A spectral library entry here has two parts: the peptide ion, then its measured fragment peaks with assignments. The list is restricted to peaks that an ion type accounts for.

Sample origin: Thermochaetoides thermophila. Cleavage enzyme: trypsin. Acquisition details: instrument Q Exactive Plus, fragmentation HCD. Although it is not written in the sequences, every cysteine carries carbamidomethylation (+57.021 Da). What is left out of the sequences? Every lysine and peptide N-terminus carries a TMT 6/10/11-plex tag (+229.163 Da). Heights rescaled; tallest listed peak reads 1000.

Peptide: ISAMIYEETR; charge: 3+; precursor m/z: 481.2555
(104.053 122) = imm M
(112.087 11) = imm R-NH3
(136.075 438) = imm Y
(158.092 43) = y1-NH3
(175.119 102) = y1
(213.087 12) = ET-H2O internal
(230.170 46) = whole tag
(231.097 13) = ET internal
(241.081 12) = EE-H2O internal
(259.092 15) = EE internal
(259.139 63) = y2-NH3
(265.118 72) = YE-CO internal
(276.166 279) = y2
(293.112 62) = YE internal
(315.258 35) = a1
(343.253 76) = b1
(349.160 14) = y5 2+
(387.198 32) = y3-H2O
(388.181 20) = y3-NH3
(402.291 12) = a2
(405.208 197) = y3
(412.274 26) = b2-H2O
(422.154 19) = YEE internal
(430.285 210) = b2
(473.327 148) = a3
(483.312 64) = b3-H2O
(501.322 902) = b3
(516.240 66) = y4-H2O
(534.251 417) = y4
(604.368 164) = a4
(632.363 1000) = b4
(679.303 29) = y5-H2O
(680.288 31) = y5-NH3
(697.314 850) = y5
(717.451 41) = a5
(745.447 219) = b5
(810.398 168) = y6
(941.437 10) = y7
Match confidence: 99%

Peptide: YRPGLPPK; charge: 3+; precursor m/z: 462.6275
(230.170 680) = whole tag
(275.170 139) = b2 2+
(285.693 492) = y3 2+
(352.207 124) = b4 2+
(376.274 1000) = y1
(408.748 126) = b5 2+
(457.275 164) = b6 2+
(473.327 875) = y2
(505.803 73) = b7 2+
(532.308 200) = b2-NH3
(570.380 568) = y3
(686.381 475) = b4-NH3
(788.496 214) = a5
(799.465 404) = b5-NH3
(816.491 176) = b5
(837.535 80) = y6
Match confidence: 99%

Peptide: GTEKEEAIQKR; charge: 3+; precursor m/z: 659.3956
(175.119 168) = y1
(230.170 213) = whole tag
(422.781 234) = y5 2+
(487.302 128) = y6 2+
(502.295 82) = b5 2+
(517.280 49) = b3
(566.818 74) = b6 2+
(653.391 273) = precursor-H2O 3+
(653.721 1000) = precursor-NH3 3+
(730.450 66) = y8 2+
(730.954 81) = y8 2+ 13C
(844.552 72) = y5
(1003.579 75) = b5
(1132.619 76) = b6
Match confidence: 99%

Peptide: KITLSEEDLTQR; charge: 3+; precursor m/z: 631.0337
(175.119 300) = y1
(230.169 251) = whole tag
(294.217 129) = b1 2+
(350.758 173) = b2 2+
(401.283 268) = b3 2+
(457.825 194) = b4 2+
(501.340 96) = b5 2+
(517.308 508) = y4
(565.862 149) = b6 2+
(687.896 1000) = b8 2+
(744.439 218) = b9 2+
(761.380 154) = y6
(785.956 109) = b10-H2O 2+
(794.962 101) = b10 2+
(890.417 78) = y7
(977.450 248) = y8
(1090.536 149) = y9
(1191.584 174) = y10
(1304.669 86) = y11
Match confidence: 99%

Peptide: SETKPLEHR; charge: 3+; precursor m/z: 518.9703
(110.071 100) = imm H
(112.087 24) = imm R-NH3
(157.108 21) = y1-H2O
(158.092 25) = y1-NH3
(175.119 422) = y1
(230.170 130) = whole tag
(294.166 29) = y2-H2O
(295.151 42) = y2-NH3
(312.177 557) = y2
(317.202 28) = b1
(446.243 52) = b2
(452.778 154) = b4 2+
(501.307 19) = b5 2+
(504.812 20) = y6 2+
(512.968 114) = precursor-H2O 3+
(513.298 223) = precursor-NH3 3+
(547.290 20) = b3
(555.334 86) = y7 2+
(557.846 164) = b6 2+
(619.857 26) = y8 2+
(622.368 1000) = b7 2+
(651.356 112) = y5
(690.896 294) = b8 2+
(1243.736 19) = b7
Match confidence: 99%